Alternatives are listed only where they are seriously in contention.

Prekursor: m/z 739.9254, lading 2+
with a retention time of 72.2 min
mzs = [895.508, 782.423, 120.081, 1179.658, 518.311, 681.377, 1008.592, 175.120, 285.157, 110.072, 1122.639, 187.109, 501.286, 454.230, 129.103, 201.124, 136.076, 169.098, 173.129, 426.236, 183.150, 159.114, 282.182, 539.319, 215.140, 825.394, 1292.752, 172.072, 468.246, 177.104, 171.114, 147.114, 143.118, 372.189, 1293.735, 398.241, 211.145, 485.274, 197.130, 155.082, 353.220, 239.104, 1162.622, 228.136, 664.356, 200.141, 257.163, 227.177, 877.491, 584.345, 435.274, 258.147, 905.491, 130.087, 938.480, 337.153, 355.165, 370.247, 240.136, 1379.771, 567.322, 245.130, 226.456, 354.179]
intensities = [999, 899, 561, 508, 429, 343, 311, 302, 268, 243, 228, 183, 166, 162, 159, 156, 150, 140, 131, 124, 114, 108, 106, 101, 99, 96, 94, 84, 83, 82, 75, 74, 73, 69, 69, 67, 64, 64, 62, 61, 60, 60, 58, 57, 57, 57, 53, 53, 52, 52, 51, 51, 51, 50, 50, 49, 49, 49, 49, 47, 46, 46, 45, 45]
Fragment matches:
- imm F, 120.081
- imm Y, 136.076
- internal LG-CO, 143.118
- a2, 159.114
- b2-H2O, 169.098
- internal LG, 171.114
- internal GN, 172.072
- internal SL-CO, 173.129
- y1, 175.120
- b2, 187.109
- internal LT-H2O, 197.130
- internal NL-CO, 200.141
- internal SL, 201.124
- internal LT, 215.140
- internal LL, 227.177
- internal NL, 228.136
- internal SLG-H2O, 240.136
- internal PF, 245.130
- y2-NH3, 257.163
- internal SLG, 258.147
- b3-H2O, 282.182
- internal LGN, 285.157
- internal SLGN, 372.189
- internal LGNL, 398.241
- b5-NH3, 454.230
- y4-NH3, 501.286
- y4, 518.311
- b6-NH3, 567.322
- b6, 584.345
- y5, 681.377
- y6, 782.423
- y7-H2O, 877.491
- y7, 895.508
- y8, 1008.592
- y9, 1122.639
- y10-NH3, 1162.622
- y10, 1179.658
- y11, 1292.752
- y12, 1379.771
Match: VSLGNLLTYPFVR (confidence 0.99)
Molecular formula: C70H111N17O18 | Theoretical neutral mass: 1477.8293 Da | Error: +4.7 ppm | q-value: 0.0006 | Precursor neutral mass: 1477.836 Da

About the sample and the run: Proteins were subjected to digestion with trypsin. Frag. method: HCD.